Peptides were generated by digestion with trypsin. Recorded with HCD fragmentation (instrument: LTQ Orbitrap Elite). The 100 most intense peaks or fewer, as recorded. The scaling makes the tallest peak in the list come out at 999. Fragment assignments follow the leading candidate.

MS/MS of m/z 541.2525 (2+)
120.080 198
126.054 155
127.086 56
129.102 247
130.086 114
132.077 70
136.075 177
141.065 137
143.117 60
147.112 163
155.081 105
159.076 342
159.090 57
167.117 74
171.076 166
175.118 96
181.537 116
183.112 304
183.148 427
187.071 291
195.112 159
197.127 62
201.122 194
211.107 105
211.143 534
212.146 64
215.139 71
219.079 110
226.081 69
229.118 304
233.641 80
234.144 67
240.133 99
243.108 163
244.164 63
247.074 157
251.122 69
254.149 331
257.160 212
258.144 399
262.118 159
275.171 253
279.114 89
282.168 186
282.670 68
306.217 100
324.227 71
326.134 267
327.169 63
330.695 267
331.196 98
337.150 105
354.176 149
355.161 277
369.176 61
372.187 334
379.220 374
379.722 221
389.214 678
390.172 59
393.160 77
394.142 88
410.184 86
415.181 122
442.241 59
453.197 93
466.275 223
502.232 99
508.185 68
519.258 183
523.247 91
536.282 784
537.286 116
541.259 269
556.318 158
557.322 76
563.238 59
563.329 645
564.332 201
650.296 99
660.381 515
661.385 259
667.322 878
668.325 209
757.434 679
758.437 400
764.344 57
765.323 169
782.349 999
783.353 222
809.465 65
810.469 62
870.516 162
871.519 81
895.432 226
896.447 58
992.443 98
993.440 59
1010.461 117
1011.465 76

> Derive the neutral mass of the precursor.
1080.490 Da, found by subtracting 1.00728 from the m/z and multiplying the difference by 2.

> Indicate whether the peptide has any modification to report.
No.

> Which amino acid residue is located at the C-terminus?
Arginine (R)

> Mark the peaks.
175.12  y1 +R
536.28  y4 +DVF
667.32  y5 +M
895.43  y7 +EV
187.07  b2 +EG
415.18  b4 +EV
519.26  y4-NH3
650.30  y5-NH3
159.08  a2
120.08  imm. F
537.29  y4 13C
668.33  y5 13C

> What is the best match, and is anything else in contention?
EGEVMDVFR
Reliability: 85%